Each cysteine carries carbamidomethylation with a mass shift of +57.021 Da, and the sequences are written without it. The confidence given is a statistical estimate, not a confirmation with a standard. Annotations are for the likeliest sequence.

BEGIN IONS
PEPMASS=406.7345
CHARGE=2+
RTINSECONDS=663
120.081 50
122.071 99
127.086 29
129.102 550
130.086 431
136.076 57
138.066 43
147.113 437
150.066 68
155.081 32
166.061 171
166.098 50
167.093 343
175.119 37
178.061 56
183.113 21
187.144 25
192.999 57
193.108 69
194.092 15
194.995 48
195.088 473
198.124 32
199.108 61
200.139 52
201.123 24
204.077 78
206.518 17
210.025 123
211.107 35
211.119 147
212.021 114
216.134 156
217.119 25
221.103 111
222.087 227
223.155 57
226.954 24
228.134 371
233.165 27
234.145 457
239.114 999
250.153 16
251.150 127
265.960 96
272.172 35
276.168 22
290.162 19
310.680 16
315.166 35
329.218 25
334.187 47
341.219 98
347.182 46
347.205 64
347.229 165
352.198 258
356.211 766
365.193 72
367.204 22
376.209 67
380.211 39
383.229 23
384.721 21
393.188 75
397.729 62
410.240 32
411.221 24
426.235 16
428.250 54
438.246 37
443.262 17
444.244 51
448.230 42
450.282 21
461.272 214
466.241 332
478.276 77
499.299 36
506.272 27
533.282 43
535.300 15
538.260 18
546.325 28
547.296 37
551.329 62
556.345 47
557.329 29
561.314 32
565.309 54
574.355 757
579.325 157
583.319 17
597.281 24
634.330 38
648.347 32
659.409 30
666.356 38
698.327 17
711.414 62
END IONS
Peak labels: 147.113 is y1; 234.145 is y2; 347.229 is y3; 365.193 is b3; 466.241 is b4; 579.325 is b5; 666.356 is b6; 129.102 is y1-H2O; 130.086 is y1-NH3; 216.134 is y2-H2O; 217.119 is y2-NH3; 329.218 is y3-H2O; 347.182 is b3-H2O; 448.230 is b4-H2O; 561.314 is b5-H2O; 648.347 is b6-H2O; 438.246 is a4; 551.329 is a5; 397.729 is p-H2O++
Match: HNITLSK (less likely, 30%); alternatively anything else (more likely than not, 70%)
Precursor neutral mass: 811.454 Da

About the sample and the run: The material is from Homo sapiens. Conditions of this sample: material: oocyte (single cell); time: metaphase II; treatment: in vivo maturation. Proteins were proteolysed with trypsin. For these measurements the instrument was Q Exactive HF and fragmentation was done by HCD.